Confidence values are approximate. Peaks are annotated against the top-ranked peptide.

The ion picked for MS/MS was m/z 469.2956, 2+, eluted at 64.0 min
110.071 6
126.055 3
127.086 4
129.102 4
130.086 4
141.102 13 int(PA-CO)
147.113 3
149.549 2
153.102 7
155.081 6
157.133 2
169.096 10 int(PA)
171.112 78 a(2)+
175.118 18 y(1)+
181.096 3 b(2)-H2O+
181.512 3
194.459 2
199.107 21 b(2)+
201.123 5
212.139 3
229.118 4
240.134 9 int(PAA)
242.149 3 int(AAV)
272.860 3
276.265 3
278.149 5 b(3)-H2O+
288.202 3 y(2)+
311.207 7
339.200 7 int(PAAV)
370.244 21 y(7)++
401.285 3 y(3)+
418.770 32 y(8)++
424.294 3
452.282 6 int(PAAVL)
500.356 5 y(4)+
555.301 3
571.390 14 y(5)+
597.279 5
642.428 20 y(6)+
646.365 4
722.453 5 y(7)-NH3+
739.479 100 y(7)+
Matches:
* TPPAAVLLR	99%
Modified residues: none
Monoisotopic mass: 936.5757 Da
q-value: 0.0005
Observed mass: 936.577 Da

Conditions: The protease used was trypsin. Note that the data were acquired on Q Exactive with HCD fragmentation.